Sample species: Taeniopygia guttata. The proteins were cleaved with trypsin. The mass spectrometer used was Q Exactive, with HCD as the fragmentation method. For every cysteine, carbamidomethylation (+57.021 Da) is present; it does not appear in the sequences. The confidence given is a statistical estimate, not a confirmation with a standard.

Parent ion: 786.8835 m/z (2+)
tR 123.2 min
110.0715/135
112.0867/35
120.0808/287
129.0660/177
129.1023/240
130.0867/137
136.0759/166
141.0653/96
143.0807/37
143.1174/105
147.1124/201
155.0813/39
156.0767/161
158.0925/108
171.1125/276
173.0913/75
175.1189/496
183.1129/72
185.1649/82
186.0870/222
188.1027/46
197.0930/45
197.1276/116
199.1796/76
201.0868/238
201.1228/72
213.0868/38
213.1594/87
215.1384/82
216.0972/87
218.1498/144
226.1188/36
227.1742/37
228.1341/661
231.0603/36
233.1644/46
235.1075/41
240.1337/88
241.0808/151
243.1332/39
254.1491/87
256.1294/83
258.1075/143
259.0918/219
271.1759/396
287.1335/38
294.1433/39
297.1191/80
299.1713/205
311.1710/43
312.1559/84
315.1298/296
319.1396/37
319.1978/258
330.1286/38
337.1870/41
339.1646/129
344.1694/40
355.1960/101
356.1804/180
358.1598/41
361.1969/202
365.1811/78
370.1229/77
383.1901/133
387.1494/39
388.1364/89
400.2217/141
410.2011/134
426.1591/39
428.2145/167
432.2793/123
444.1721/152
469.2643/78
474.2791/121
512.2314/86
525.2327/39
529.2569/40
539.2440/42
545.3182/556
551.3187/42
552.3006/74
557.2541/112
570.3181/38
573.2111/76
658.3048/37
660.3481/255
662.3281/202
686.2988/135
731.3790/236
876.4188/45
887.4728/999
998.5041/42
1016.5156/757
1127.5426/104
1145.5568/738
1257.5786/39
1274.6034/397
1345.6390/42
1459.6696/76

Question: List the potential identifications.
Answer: LGGAEEEVGADALWR [99%]

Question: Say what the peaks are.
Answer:
- y1+, 175.1189
- y2+, 361.1969
- y3+, 474.2791
- y4+, 545.3182
- y5+, 660.3481
- y6+, 731.3790
- y8+, 887.4728
- y9+, 1016.5156
- y10+, 1145.5568
- y11+, 1274.6034
- y12+, 1345.6390
- y14+, 1459.6696
- b2+, 171.1125
- b3+, 228.1341
- b4+, 299.1713
- b5+, 428.2145
- b6+, 557.2541
- b7+, 686.2988
- y1-NH3+, 158.0925
- y2-NH3+, 344.1694
- y9-H2O+, 998.5041
- y10-H2O+, 1127.5426
- y11-NH3+, 1257.5786
- b5-H2O+, 410.2011
- b6-H2O+, 539.2440
- a2+, 143.1174
- a4+, 271.1759
- a5+, 400.2217
- a7+, 658.3048
- GA internal, 129.0660
- AE-CO internal, 173.0913
- GGA internal, 186.0870
- AE internal, 201.0868
- EE-H2O internal, 241.0808
- GAE internal, 258.1075
- EE internal, 259.0918
- GGAE internal, 315.1298
- AEE internal, 330.1286
- EEV internal, 358.1598
- EEE-H2O internal, 370.1229
- GAEE internal, 387.1494
- EEE internal, 388.1364
- immonium R-NH3, 112.0867

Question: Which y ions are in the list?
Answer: y1, y2, y3, y4, y5, y6, y8, y9, y10, y11, y12 and y14.